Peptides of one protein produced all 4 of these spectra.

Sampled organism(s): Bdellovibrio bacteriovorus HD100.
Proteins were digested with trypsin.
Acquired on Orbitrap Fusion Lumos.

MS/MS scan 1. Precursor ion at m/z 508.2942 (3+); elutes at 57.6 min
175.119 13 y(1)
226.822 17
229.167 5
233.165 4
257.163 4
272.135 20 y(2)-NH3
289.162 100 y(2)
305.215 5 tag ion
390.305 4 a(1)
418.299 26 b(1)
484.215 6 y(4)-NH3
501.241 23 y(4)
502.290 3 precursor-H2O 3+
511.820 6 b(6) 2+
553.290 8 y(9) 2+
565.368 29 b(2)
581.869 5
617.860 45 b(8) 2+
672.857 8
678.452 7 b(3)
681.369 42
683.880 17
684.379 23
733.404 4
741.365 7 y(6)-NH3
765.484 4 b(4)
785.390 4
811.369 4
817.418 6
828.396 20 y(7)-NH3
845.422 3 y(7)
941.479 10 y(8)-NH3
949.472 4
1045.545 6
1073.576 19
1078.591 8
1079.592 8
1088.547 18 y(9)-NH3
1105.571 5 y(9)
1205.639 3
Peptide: [+304.2071]-IFLSTRPDNR
Estimated confidence: very strong, 99%

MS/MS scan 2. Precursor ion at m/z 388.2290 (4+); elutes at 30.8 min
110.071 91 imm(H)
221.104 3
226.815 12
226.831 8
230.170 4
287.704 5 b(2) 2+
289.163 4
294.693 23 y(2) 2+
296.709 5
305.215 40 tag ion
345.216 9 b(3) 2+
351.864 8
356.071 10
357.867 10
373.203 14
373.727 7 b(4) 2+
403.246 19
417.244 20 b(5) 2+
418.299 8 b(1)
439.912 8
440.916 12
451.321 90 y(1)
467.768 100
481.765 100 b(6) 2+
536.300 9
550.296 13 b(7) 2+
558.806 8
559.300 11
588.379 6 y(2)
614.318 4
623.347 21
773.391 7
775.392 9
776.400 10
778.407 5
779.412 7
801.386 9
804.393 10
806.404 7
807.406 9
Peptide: [+304.2071]-LRDGSEHK[+304.2071]
Estimated confidence: very strong, 99%

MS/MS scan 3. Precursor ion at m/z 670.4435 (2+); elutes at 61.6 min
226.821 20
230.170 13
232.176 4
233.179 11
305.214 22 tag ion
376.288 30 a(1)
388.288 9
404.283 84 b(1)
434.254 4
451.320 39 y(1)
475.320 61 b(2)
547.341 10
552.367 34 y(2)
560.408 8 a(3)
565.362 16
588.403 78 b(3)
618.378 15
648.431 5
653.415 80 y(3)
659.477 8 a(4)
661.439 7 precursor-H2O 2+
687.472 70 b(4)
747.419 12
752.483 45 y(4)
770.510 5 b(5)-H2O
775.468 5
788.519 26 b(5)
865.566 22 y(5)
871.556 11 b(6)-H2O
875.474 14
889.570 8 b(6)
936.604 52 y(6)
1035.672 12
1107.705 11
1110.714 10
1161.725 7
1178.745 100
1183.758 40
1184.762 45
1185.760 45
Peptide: [+304.2071]-VALVTTK[+304.2071]
Estimated confidence: very strong, 99%

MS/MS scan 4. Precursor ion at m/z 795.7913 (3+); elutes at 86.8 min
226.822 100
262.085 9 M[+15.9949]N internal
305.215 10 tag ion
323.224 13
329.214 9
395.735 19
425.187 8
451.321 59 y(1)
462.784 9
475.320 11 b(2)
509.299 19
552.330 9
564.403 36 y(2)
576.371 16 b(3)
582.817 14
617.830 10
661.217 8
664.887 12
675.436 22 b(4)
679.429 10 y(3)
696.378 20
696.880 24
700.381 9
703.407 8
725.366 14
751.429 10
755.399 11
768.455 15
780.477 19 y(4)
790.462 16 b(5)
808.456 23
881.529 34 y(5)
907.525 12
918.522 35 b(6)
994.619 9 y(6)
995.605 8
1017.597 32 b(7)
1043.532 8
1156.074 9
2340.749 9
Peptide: [+304.2071]-GLTVDQVM[+15.9949]NLITTDIK[+304.2071]
Estimated confidence: very strong, 99%

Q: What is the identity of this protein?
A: Threonine--tRNA ligase (thrS, Q6MML0).

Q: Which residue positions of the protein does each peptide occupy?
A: VALVTTK (63-69), IFLSTRPDNR (426-435), LRDGSEHK (618-625), GLTVDQVMNLITTDIK (626-641).

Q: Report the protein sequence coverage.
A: They account for 41 of the protein's 656 residues (6%).